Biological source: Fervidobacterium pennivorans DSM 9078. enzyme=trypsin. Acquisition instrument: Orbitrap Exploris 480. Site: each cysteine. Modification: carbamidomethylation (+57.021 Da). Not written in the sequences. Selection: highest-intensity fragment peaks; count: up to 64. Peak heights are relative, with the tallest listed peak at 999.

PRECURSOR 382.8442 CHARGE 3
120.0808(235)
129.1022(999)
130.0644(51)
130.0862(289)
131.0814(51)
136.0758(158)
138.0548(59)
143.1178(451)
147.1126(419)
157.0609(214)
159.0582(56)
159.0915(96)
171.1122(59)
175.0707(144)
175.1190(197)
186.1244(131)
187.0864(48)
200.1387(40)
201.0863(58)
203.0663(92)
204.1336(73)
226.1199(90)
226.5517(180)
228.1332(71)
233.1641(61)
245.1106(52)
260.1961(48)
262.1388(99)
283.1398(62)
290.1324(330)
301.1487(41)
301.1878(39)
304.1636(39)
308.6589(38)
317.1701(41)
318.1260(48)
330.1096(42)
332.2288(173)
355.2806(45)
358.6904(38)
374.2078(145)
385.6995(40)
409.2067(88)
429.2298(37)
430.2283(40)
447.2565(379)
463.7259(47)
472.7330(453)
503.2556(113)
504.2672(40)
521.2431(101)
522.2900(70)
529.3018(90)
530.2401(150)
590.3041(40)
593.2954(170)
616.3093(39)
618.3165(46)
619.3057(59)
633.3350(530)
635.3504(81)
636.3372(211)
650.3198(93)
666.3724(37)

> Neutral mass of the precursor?
1145.511 Da, where the mass equals 3 times (m/z − 1.00728).

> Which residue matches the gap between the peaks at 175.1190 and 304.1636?
The residue mass of glutamate (E) is 129.0426, which matches the gap of 129.0446.

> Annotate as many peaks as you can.
y1 (175.1190), y2 (304.1636), y3(2+) (226.1199), y5(2+) (385.6995), y7(2+) (472.7330), y8(2+) (530.2401), b2 (203.0663), y4-NH3 (590.3041), y7-H2O(2+) (463.7259), y8-H2O(2+) (521.2431), a2 (175.0707), immonium F (120.0808), immonium Y (136.0758)

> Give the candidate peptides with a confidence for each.
* SDSSYRFER: 0.99